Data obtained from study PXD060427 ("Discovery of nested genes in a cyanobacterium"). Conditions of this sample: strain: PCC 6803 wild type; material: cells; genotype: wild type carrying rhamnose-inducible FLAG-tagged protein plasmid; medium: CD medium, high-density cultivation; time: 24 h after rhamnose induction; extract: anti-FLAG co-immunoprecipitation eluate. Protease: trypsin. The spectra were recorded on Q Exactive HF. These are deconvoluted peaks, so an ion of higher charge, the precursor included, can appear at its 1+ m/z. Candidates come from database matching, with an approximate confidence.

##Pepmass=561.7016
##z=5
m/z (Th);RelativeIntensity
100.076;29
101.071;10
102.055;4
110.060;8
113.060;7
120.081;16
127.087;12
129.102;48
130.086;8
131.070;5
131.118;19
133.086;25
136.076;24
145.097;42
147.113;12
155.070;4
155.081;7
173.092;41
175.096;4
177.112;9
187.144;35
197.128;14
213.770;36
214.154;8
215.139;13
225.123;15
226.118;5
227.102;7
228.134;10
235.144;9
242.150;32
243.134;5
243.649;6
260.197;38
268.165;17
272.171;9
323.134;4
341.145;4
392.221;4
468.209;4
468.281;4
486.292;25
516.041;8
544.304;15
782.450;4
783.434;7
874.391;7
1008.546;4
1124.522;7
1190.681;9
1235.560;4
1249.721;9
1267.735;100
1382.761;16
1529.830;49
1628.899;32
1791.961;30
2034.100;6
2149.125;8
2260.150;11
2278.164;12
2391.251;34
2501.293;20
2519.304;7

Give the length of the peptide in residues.
24 residues long.

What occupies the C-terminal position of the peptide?
Lysine, symbol K.

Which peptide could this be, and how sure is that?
{"ATLQLEDNKYVFDVRPEATKPEIK": "very high"}

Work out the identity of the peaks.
{"Q immonium": 101.071, "E immonium": 102.055, "F immonium": 120.081, "y1-H2O": 129.102, "y1-NH3": 130.086, "Y immonium": 136.076, "a2": 145.097, "y1": 147.113, "b2-H2O": 155.081, "b2": 173.092, "int(TL-CO)": 187.144, "int(TL-H2O)": 197.128, "int(LQ-CO)": 214.154, "int(TL)": 215.139, "int(LE-H2O)": 225.123, "int(PE)": 227.102, "int(LQ)": 242.150, "int(LE)": 243.134, "y4++": 243.649, "y2": 260.197, "b3-H2O": 268.165, "y4-H2O": 468.281, "y4": 486.292, "y17-H2O++": 1008.546, "y11-H2O": 1249.721, "y11": 1267.735, "y12": 1382.761, "y13": 1529.830, "y14": 1628.899, "y15": 1791.961, "y17": 2034.100, "y18": 2149.125, "y19-H2O": 2260.150, "y19": 2278.164, "y20": 2391.251, "y21-H2O": 2501.293, "y21": 2519.304}

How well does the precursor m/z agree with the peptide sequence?
m/z (calc) = 561.7024; error = -1.4 ppm.

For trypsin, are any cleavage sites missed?
1: after K9.

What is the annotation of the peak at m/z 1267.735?
Ion: y11. m/z: 1267.735. Corresponds to the last 11 residues (VRPEATKPEIK), charge 1+.